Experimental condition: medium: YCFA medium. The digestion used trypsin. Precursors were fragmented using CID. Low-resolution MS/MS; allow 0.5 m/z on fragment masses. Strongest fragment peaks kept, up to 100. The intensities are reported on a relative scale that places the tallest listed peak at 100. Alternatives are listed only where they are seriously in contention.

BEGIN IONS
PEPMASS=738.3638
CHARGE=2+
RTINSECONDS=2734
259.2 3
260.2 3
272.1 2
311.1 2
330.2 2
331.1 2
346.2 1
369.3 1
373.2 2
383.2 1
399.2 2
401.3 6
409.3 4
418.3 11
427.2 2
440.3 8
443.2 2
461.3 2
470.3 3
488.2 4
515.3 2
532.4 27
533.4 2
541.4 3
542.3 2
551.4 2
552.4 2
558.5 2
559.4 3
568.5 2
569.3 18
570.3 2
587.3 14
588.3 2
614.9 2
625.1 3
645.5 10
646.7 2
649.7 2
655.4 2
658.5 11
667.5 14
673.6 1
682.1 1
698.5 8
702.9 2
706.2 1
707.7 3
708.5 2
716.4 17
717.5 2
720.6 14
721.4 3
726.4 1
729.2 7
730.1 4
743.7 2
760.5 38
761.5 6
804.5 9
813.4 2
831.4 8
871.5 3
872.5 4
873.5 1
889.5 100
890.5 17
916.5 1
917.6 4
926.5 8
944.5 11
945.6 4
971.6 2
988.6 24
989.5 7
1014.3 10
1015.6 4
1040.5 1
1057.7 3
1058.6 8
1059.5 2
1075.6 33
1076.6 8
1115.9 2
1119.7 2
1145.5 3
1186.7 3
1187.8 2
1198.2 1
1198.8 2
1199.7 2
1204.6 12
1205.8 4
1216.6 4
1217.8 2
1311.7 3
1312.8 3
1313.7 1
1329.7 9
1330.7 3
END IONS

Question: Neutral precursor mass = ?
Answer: 1474.713 Da, where the mass equals 2 times (m/z − 1.00728).

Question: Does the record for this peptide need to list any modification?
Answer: No reportable modification.

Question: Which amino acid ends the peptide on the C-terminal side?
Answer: Lysine, written K.

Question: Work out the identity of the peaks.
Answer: y8+ (889.5) | y7+ (760.5) | y10+ (1075.6) | y5+ (532.4) | y9+ (988.6) | b6-H2O+ (569.3) | y8+ isotope (890.5) | b7+ (716.4) | b6+ (587.3) | y12++ (667.5) | y11+ (1204.6) | b9+ (944.5) | y12-H2O++ (658.5) | y4+ (418.3) | y6+ (645.5) | b13+ (1329.7) | b10+ (1058.6) | b9-H2O+ (926.5) | b8+ (831.4) | y10+ isotope (1076.6) | b7-H2O+ (698.5) | y9+ isotope (989.5) | y7+ isotope (761.5) | b5+ (488.2) | y11+ isotope (1205.8) | y8-NH3+ (872.5) | b12+ (1216.6) | b9+ isotope (945.6) | y11-H2O+ (1186.7) | a6+ (559.4) | b5-H2O+ (470.3) | b13-H2O+ (1311.7) | y2+ (260.2) | y10-H2O+ (1057.7) | b11+ (1145.5) | b13+ isotope (1330.7) | y8-H2O+ (871.5) | y5+ isotope (533.4) | y5-NH3+ (515.3) | y13++ (702.9) | b10+ isotope (1059.5) | b7+ isotope (717.5) | y11-H2O+ isotope (1187.8) | b12+ isotope (1217.8) | b6+ isotope (588.3) | y8-NH3+ isotope (873.5)

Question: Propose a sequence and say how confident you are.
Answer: AAEESVEDINSALK (confidence 0.99)

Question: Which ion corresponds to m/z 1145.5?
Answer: It is b11+ at m/z 1145.5: the first 11 residues (AAEESVEDINS), charge 1+.

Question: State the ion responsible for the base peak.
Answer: m/z: 889.5 | Ion: y8+ | Description: the last 8 residues (EDINSALK), charge 1+